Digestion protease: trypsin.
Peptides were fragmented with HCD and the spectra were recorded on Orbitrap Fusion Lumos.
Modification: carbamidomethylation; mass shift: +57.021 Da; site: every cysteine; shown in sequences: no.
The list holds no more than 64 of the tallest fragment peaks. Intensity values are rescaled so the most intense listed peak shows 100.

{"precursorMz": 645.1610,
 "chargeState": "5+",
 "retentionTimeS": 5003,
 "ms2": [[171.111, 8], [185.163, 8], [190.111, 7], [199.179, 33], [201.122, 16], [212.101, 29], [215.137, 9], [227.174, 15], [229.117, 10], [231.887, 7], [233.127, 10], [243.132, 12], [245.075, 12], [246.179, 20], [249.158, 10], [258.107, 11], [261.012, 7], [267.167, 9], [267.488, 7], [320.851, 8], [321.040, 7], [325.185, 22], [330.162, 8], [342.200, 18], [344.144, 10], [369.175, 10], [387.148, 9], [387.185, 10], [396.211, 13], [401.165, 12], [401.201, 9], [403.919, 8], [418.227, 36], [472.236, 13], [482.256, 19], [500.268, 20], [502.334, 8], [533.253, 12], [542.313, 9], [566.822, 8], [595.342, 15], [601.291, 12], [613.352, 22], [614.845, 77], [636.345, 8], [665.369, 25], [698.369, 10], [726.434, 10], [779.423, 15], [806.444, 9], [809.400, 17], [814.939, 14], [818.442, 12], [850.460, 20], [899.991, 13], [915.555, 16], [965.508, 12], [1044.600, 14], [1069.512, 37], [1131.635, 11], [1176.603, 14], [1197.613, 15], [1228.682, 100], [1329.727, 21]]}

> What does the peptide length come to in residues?
It has 30 residues.

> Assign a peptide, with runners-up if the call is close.
IIDLSAIQDEVILVAADLTPSETAQLNLKK, probability 0.99

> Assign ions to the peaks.
1228.682	y11
614.845	y11++
199.179	a2
665.369	y12++
613.352	b6
1329.727	y12
850.460	y16++
342.200	b3
915.555	y8
201.122	internal LS
227.174	b2
779.423	y14++
595.342	b6-H2O
814.939	y15++
1044.600	y9
899.991	y17++
245.075	internal DE
258.107	internal AAD
1131.635	y10
387.185	internal DLSA
344.144	internal DEV
229.117	internal ID
726.434	b7
215.137	internal LT
542.313	b5
401.201	internal ADLT
171.111	internal VA
502.334	y4
330.162	internal DLT

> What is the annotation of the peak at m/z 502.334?
The ion y4 accounts for m/z 502.334: the last 4 residues (NLKK), charge 1+.